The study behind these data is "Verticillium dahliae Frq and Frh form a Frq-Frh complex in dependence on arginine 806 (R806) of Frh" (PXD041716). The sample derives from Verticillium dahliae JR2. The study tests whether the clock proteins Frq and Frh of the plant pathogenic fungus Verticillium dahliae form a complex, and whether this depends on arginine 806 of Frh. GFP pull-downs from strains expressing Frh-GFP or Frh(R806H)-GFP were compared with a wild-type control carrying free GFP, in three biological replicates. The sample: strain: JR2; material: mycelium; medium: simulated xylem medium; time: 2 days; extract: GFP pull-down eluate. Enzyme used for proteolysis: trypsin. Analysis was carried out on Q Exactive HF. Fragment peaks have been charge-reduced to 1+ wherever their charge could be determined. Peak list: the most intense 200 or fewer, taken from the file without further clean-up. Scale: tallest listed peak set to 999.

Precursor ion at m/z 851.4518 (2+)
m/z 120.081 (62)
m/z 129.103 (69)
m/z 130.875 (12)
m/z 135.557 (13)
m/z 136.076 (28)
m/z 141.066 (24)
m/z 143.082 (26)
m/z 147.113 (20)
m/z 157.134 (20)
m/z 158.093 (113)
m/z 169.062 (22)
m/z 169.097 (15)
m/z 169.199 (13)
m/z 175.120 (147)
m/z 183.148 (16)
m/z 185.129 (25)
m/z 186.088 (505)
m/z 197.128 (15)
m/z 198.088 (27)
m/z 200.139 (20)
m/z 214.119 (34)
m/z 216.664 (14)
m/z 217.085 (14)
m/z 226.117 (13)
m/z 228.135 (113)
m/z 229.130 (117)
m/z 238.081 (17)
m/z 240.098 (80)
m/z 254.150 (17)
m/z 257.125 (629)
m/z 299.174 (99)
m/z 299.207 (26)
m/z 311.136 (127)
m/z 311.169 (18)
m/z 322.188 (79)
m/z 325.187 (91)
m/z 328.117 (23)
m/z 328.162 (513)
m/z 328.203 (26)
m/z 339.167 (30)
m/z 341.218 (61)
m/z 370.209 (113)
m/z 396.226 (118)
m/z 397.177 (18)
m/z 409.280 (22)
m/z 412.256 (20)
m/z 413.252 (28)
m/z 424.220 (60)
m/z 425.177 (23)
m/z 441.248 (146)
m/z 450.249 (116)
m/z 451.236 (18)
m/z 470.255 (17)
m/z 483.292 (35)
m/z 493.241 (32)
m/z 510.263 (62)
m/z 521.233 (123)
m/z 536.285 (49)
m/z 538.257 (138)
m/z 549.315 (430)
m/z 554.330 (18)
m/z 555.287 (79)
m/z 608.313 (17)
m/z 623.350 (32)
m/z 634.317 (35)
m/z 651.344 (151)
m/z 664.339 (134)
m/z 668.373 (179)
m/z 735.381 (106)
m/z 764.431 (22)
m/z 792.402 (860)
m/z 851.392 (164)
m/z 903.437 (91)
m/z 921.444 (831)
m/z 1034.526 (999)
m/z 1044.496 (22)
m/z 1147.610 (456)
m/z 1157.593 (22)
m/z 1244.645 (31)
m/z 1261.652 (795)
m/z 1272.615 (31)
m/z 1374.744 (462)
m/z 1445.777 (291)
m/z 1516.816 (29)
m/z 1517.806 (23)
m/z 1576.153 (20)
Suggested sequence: NAAALNLLEGADVQFR
Conf.: 0.99
Modified residues: none
Elemental formula: C74H120N22O24
Calculated mass: 1700.8846 Da
Backbone bonds with an ion: 14 of 15
Precursor neutral mass: 1700.889 Da
Specificity: one end was not made by the enzyme
Peaks accounted for: 120.081 = immonium F, 143.082 = AA internal, 157.134 = AL-CO internal, 158.093 = a2+, 169.062 = b2-NH3+, 175.120 = y1+, 185.129 = AL internal, 186.088 = b2+, 200.139 = LN-CO internal, 214.119 = AAA internal, 228.135 = LN internal, 229.130 = a3+, 240.098 = b3-NH3+, 257.125 = b3+, 299.174 = ALN internal, 311.136 = b4-NH3+, 322.188 = y2+, 328.162 = b4+, 341.218 = LNL internal, 370.209 = AALN internal, 412.256 = ALNL internal, 413.252 = a5+, 424.220 = b5-NH3+, 441.248 = b5+, 450.249 = y3+, 538.257 = b6-NH3+, 549.315 = y4+, 555.287 = b6+, 651.344 = b7-NH3+, 664.339 = y5+, 668.373 = b7+, 735.381 = y6+, 764.431 = b8-NH3+, 792.402 = y7+, 903.437 = y8-H2O+, 921.444 = y8+, 1034.526 = y9+, 1147.610 = y10+, 1261.652 = y11+, 1374.744 = y12+, 1445.777 = y13+, 1516.816 = y14+